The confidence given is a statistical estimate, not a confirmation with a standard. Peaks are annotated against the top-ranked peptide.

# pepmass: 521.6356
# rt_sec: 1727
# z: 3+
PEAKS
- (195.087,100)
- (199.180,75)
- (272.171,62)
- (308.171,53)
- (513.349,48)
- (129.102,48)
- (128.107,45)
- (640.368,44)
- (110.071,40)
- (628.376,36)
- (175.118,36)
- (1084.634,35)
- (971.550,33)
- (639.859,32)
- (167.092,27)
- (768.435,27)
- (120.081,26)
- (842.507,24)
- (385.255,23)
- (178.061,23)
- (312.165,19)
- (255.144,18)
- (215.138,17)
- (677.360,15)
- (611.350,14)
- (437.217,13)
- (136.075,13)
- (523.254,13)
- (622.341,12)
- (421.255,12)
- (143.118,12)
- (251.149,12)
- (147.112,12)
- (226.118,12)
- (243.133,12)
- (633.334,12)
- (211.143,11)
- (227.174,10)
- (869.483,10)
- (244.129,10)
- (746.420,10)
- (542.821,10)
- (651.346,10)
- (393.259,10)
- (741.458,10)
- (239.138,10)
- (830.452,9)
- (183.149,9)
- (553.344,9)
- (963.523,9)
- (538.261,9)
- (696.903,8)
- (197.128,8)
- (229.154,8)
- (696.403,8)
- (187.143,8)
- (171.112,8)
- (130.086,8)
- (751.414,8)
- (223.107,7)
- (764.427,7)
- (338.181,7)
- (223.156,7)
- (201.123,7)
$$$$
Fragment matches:
| m/z | ion |
|---|---|
| 110.071 | imm H |
| 175.118 | y1+ |
| 199.180 | a2+ |
| 227.174 | b2+ |
| 255.144 | y2-NH3+ |
| 272.171 | y2+ |
| 385.255 | y3+ |
| 513.349 | y4+ |
| 542.821 | y9++ |
| 611.350 | y10++ |
| 628.376 | y5+ |
| 741.458 | y6+ |
| 842.507 | y7+ |
| 971.550 | y8+ |
| 1084.634 | y9+ |
Shortlist: {"IIDHLETIDKIPR": 0.99}
Modified residues: none | Calculated mass: 1561.8828 Da | From protein: Histone-lysine N-methyltransferase, H3 lysine-79 specific (DOT1, Q04089) | Location: 327-339 | Species: Saccharomyces cerevisiae | Measured neutral mass: 1561.885 Da

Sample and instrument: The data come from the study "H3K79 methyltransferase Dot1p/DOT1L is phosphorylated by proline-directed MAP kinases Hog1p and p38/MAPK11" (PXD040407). The sample material stems from Saccharomyces cerevisiae. Conditions of this sample: material: purified Dot1p protein (gel band). Proteolysis: trypsin. Measurements were performed with Q Exactive HF as the instrument.